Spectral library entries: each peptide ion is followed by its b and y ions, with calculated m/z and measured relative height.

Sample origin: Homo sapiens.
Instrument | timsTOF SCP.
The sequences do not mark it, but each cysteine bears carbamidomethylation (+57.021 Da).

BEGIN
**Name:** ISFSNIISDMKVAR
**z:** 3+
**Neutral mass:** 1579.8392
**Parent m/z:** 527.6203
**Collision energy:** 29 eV
345.2245   45% [y3]
403.7131   80% [y7++]
435.2238   45% [b4]
460.2551   61% [y8++]
473.3195   45% [y4]
516.7972   30% [y9++]
549.2667   18% [b5]
604.3599   53% [y5]
617.3347   64% [y11++]
690.8688   59% [y12++]
719.3868   61% [y6]
734.3848   72% [y13++]
806.4189   100% [y7]
919.5030   61% [y8]
END

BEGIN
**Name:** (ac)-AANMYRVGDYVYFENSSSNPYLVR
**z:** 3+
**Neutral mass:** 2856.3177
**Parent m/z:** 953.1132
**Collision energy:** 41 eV
274.1874   41% [y2]
299.1350   69% [b3]
375.1736   6% [b6++]
381.2189   32% [y6++]
387.2714   39% [y3]
430.1755   13% [b4]
510.7320   49% [b9++]
550.3348   42% [y4]
568.7884   61% [y10++]
592.2637   27% [b10++]
633.3097   37% [y11++]
641.7979   58% [b11++]
647.3875   100% [y5]
706.8439   61% [y12++]
723.3295   29% [b12++]
749.3399   39% [b6]
761.4304   20% [y6]
788.3755   29% [y13++]
796.8638   63% [b13++]
848.4083   45% [b7]
848.4625   25% [y7]
905.4298   34% [b8]
935.4945   23% [y8]
961.9225   21% [b16++]
1020.4567   37% [b9]
1022.5266   20% [y9]
1183.5200   40% [b10]
1282.5885   13% [b11]
END

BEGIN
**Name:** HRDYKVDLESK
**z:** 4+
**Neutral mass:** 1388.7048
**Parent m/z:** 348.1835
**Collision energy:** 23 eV
234.1448   78% [y2]
350.6799   92% [b5++]
363.1874   69% [y3]
400.2141   100% [b6++]
409.1942   74% [b3]
457.7276   86% [b7++]
514.2696   61% [b8++]
572.2576   68% [b4]
591.2985   58% [y5]
700.3525   31% [b5]
END

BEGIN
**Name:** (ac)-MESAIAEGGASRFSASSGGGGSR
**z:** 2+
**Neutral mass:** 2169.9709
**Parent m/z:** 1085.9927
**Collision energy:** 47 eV
390.1329   28% [b3]
433.2154   50% [y5]
461.1701   100% [b4]
490.2368   61% [y6]
574.2542   63% [b5]
577.2689   35% [y7]
645.2913   50% [b6]
822.3701   63% [y10]
END

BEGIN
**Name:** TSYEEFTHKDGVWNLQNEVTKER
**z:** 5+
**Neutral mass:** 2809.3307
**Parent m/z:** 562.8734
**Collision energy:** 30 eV
304.1616   50% [y2]
316.6899   84% [y5++]
352.1503   55% [b3]
432.2565   52% [y3]
438.2327   47% [y7++]
481.1929   52% [b4]
533.3042   88% [y4]
558.8040   84% [y9++]
562.2563   40% [b9++]
615.8255   30% [y10++]
632.3726   63% [y5]
648.2806   35% [b11++]
697.8148   100% [b12++]
708.8651   30% [y11++]
758.3994   32% [y12++]
761.4152   25% [y6]
875.4581   64% [y7]
1003.5167   32% [y8]
1116.6007   16% [y9]
END

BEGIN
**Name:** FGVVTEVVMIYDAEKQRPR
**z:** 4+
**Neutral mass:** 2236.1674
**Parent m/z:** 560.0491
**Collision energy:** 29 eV
304.1656   51% [b3]
442.7567   56% [y7++]
500.2701   100% [y8++]
556.3314   10% [y4]
581.8018   57% [y9++]
633.3243   53% [b6]
703.8641   64% [y11++]
732.3926   34% [b7]
753.3983   89% [y12++]
END

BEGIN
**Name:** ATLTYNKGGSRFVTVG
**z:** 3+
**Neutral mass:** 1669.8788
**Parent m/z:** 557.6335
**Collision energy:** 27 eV
276.1554   16% [y3]
286.1761   29% [b3]
387.2238   33% [b4]
497.2536   46% [b10++]
504.2853   24% [y10++]
522.2922   31% [y5]
550.2872   11% [b5]
561.3067   29% [y11++]
575.3042   25% [b11++]
642.8384   23% [y12++]
693.3622   100% [y13++]
698.3726   31% [b13++]
748.8964   29% [b14++]
749.9042   53% [y14++]
800.4281   26% [y15++]
822.4468   28% [y8]
849.4465   5% [b8]
879.4683   26% [y9]
1007.5632   17% [y10]
END